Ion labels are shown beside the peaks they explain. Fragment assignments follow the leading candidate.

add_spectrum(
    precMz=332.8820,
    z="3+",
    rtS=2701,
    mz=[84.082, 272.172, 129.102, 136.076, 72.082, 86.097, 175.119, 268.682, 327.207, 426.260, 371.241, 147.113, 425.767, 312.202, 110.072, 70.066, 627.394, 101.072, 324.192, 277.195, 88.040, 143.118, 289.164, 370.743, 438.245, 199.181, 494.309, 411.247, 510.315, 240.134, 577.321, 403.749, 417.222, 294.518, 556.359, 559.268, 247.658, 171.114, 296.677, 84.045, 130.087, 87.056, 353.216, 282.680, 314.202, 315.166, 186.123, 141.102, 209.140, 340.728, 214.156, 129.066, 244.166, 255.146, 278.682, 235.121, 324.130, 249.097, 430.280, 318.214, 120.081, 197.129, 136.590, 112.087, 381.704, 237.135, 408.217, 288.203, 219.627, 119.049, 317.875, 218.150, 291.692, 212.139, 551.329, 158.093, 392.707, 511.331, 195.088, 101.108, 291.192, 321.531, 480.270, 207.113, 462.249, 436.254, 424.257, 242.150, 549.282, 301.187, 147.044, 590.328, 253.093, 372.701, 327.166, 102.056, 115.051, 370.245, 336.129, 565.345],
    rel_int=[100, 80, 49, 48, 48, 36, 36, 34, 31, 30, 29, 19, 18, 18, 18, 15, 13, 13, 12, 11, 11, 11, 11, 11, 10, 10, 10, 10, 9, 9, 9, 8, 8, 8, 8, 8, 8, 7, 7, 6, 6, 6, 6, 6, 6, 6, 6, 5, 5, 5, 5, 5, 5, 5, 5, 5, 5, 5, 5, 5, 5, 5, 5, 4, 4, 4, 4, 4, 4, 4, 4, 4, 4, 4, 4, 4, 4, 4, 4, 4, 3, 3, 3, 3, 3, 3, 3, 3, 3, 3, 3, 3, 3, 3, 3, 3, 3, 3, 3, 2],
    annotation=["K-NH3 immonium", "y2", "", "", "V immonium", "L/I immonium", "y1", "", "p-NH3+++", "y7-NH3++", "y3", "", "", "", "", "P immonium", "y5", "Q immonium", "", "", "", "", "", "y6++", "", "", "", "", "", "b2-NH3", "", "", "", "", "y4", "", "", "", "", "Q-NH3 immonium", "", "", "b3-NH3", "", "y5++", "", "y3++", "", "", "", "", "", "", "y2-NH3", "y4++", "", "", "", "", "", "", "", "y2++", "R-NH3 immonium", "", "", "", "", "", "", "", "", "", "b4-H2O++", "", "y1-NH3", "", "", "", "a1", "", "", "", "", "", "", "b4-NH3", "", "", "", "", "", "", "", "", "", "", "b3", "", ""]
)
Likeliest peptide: KQLAK[+57.0215]VPR - 0.90
PTMs: carbamidomethylation on K5 | Molecular formula: C44H81N15O11 | Intensity explained: 48% | Backbone bonds with an ion: 6 of 7 | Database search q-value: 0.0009 | Source protein: 5'-3' exoribonuclease 1 (XRN1, P22147) | Protein's organism: Saccharomyces cerevisiae | Observed mass: 995.624 Da

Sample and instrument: The sample is from Saccharomyces cerevisiae. Recorded for this sample: treatment: anti-FLAG pull-down (bait Xrn1-FLAG); extract: SDS-PAGE in-gel tryptic digest. Proteins were cut into peptides with trypsin. Fragmentation was carried out by HCD, with Q Exactive as the instrument.